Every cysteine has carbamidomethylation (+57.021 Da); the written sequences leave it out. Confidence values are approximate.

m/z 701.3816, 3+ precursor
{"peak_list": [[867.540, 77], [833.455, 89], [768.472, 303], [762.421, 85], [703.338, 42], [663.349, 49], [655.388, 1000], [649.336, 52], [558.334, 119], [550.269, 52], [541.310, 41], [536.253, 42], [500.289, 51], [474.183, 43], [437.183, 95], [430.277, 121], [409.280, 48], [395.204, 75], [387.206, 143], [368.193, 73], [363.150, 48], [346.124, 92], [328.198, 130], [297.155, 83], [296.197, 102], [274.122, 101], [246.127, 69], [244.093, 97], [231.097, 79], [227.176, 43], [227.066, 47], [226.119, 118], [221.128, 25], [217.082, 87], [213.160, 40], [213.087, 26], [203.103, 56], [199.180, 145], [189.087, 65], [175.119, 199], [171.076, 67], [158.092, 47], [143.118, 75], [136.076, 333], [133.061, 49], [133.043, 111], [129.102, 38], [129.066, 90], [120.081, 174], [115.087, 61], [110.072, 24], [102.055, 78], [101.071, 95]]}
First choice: LLCLYVTEDQVLPQAALR 99%
Elemental formula: C94H156N24O28S; Calculated monoisotopic mass: 2101.1242 Da; Precursor error: -0.6 ppm; Measured neutral mass: 2101.123 Da; Residues the ladder does not order: T7-Q10, A15-L17
Fragment matches:
101.071  immonium Q
102.055  immonium E
133.043  immonium C(cam)
136.076  immonium Y
158.092  y(1)-NH3
175.119  y(1)
199.180  a(2)
203.103  int TE-CO
213.087  int TE-H2O
213.160  int VL
226.119  int PQ
227.176  b(2)
231.097  int TE
244.093  int DQ
246.127  int LC-CO
274.122  int LC
297.155  int PQA
328.198  y(6)^2+
346.124  int TED
368.193  int PQAA
387.206  b(3)
430.277  y(4)
437.183  int CLY
474.183  int TEDQ
500.289  b(4)
536.253  int CLYV
541.310  y(5)-NH3
550.269  int LCLY
558.334  y(5)
655.388  y(6)
663.349  b(5)
762.421  b(6)
768.472  y(7)
867.540  y(8)

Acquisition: Taxon: Rattus norvegicus. Experimental condition: method: nanoLC-MS/MS, data-dependent acquisition, label-free. Digestion protease: trypsin.